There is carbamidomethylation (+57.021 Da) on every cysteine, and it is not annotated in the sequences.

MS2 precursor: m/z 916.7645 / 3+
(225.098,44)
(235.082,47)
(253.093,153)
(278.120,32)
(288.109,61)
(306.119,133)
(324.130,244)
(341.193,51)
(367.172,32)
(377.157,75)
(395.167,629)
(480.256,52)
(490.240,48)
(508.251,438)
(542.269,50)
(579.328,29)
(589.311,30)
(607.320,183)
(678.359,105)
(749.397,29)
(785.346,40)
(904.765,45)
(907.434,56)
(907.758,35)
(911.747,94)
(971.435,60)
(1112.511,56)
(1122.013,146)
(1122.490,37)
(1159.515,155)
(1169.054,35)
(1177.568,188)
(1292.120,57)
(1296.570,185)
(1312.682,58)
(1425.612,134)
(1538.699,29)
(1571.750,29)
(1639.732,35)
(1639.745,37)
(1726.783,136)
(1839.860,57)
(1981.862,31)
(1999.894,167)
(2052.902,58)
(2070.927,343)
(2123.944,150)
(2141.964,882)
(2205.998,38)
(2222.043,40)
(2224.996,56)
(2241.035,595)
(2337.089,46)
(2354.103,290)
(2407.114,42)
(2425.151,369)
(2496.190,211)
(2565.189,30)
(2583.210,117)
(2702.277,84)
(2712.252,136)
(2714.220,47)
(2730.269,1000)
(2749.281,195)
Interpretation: [Formyl]-HSAALVAACISTIEHSTWNESNHGK (probable)
PTMs: formylation on the N-terminus; Molecular formula: C116H178N36O40S; Matched intensity: 75%; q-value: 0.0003; Neutral mass: 2747.272 Da
Explained peaks: 2141.964 -> y19, 395.167 -> b4, 2241.035 -> y20, 508.251 -> b5, 2425.151 -> y22, 2070.927 -> y18, 2354.103 -> y21, 324.130 -> b3, 2496.190 -> y23, 1177.568 -> y21++, 1296.570 -> y11, 607.320 -> b6, 1999.894 -> y17, 1159.515 -> y10, 253.093 -> b2, 2123.944 -> y19-H2O, 1726.783 -> y15, 1425.612 -> y12, 306.119 -> b3-H2O, 2583.210 -> y24, 678.359 -> b7, 377.157 -> b4-H2O, 971.435 -> y8, 2052.902 -> y18-H2O, 1292.120 -> y24++, 1839.860 -> y16, 1112.511 -> y20-NH3++, 480.256 -> a5, 341.193 -> y3, 542.269 -> y5, 490.240 -> b5-H2O, 235.082 -> b2-H2O, 2337.089 -> y21-NH3, 225.098 -> a2, 785.346 -> y7, 1639.745 -> y14, 1169.054 -> y21-NH3++, 367.172 -> a4, 589.311 -> b6-H2O, 1538.699 -> y13, 749.397 -> b8, 579.328 -> a6, 1571.750 -> b15-H2O

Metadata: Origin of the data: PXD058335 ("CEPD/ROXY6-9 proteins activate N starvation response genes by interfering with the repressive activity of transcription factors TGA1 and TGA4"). Source organism: Arabidopsis thaliana. Recorded for this sample: strain: Col-0; material: root; treatment: biotin 150 µM, 1 h; extract: streptavidin pull-down of biotinylated proteins. The peptides result from digestion with trypsin. Spectra were acquired on Q Exactive HF. The peak lists were processed by MaxQuant, which moves fragments of known charge to their 1+ m/z.